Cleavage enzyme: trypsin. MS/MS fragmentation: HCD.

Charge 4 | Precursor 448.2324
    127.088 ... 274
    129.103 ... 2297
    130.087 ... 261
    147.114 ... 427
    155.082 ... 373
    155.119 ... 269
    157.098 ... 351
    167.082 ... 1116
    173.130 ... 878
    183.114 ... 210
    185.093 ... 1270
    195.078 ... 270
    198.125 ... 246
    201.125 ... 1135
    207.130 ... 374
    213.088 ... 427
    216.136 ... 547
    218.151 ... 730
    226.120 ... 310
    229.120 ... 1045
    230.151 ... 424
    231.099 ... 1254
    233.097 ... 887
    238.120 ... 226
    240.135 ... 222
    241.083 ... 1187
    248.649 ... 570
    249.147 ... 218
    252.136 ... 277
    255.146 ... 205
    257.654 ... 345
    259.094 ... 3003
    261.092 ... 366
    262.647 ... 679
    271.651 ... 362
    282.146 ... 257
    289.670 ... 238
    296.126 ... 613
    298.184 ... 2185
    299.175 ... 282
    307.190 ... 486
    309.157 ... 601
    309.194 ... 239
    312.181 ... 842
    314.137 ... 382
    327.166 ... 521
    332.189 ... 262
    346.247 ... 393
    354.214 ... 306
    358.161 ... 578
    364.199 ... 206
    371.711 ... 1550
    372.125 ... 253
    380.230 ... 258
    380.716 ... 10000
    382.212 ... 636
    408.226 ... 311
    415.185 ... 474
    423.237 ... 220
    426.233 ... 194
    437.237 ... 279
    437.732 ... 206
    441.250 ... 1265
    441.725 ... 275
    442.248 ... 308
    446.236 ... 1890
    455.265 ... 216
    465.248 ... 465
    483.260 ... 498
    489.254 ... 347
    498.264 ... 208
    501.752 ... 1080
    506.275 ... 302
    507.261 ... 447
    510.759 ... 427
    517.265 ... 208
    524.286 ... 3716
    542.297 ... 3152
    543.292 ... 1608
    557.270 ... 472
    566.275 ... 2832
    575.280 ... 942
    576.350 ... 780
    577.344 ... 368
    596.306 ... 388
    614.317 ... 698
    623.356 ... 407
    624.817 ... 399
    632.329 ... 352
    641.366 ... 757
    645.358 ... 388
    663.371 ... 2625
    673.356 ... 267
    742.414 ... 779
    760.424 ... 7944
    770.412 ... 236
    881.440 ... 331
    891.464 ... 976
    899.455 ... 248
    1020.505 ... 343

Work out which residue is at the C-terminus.
Lysine (K).

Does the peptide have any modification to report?
Nope.

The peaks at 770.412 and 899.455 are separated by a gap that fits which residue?
A residue mass of 129.043, that of glutamate (E), matches the observed gap of 129.043.

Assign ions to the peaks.
127.088 [int(GP-CO)]; 129.103 [y(1)-H2O]; 130.087 [y(1)-NH3]; 147.114 [y(1)]; 155.082 [int(GP)]; 157.098 [int(PS-CO)]; 167.082 [int(PS-H2O)]; 185.093 [int(PS)]; 198.125 [b(2)-H2O]; 201.125 [y(2)-NH3]; 213.088 [int(ET-H2O)]; 216.136 [b(2)]; 218.151 [y(2)]; 226.120 [int(GPA)]; 229.120 [int(VE)]; 230.151 [int(TK)]; 231.099 [int(ET)]; 233.097 [int(EM-CO)]; 241.083 [int(EE-H2O)]; 255.146 [b(3)-H2O]; 259.094 [int(EE)]; 261.092 [int(EM)]; 262.647 [b(6)-H2O^2]; 271.651 [b(6)^2]; 296.126 [int(PSE-H2O)]; 312.181 [b(7)-H2O^2]; 314.137 [int(PSE)]; 327.166 [int(GPAT)]; 332.189 [y(6)^2]; 346.247 [y(3)]; 354.214 [int(KGPA)]; 358.161 [int(VEE)]; 371.711 [y(7)-H2O^2]; 380.716 [y(7)^2]; 415.185 [int(PSET)]; 423.237 [b(5)-H2O]; 441.250 [b(5)]; 446.236 [y(8)^2]; 501.752 [y(9)-H2O^2]; 510.759 [y(9)^2]; 524.286 [b(6)-H2O]; 542.297 [b(6)]; 566.275 [y(10)-H2O^2]; 575.280 [y(10)^2]; 614.317 [int(PSETKA)]; 623.356 [b(7)-H2O]; 624.817 [y(11)^2]; 641.366 [b(7)]; 645.358 [y(6)-H2O]; 663.371 [y(6)]; 742.414 [y(7)-H2O]; 760.424 [y(7)]; 770.412 [b(8)]; 881.440 [b(9)-H2O]; 891.464 [y(8)]; 899.455 [b(9)]; 1020.505 [y(9)]

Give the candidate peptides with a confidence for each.
SKGPATVEEMPSETKAK - 99%

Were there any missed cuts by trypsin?
Missed after K2 and K15; count 2.

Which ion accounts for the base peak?
m/z 380.716 = y(7)^2; the last 7 residues (PSETKAK), charge 2+.